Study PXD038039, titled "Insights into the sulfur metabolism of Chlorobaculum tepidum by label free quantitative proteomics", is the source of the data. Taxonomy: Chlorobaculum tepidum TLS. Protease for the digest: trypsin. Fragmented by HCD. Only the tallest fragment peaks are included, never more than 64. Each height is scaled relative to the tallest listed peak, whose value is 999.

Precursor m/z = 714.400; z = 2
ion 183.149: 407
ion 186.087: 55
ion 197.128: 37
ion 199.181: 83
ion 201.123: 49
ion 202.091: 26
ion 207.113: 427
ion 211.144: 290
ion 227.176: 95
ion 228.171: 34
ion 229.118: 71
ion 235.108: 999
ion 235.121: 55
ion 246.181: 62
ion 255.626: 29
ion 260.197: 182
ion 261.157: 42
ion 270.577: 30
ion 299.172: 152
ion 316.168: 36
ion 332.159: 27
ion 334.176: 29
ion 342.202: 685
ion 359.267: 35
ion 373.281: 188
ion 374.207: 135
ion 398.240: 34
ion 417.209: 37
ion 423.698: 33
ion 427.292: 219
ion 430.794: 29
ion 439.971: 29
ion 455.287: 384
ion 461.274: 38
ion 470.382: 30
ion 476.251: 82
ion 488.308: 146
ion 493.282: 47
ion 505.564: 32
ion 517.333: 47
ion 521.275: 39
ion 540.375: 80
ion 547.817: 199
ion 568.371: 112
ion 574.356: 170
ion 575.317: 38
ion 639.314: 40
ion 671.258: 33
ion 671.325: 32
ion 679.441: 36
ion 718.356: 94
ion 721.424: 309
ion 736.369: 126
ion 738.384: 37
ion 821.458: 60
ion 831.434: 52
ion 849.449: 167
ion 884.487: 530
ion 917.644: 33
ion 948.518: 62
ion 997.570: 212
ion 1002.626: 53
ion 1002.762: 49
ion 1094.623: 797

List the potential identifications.
YAVPLYFGSALVK [almost certain]

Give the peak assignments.
235.108: b2, 1094.623: y10, 884.487: y8, 207.113: a2, 183.149: int PL-28, 721.424: y7, 211.144: int PL, 997.570: y9, 547.817: y10(2+), 574.356: y6, 374.207: int PLY, 246.181: y2, 517.333: y5, 521.275: int PLYF, 197.128: int VP, 316.168: b3-18, 359.267: y3, 228.171: y2-18, 334.176: b3

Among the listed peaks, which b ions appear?
b2 and b3.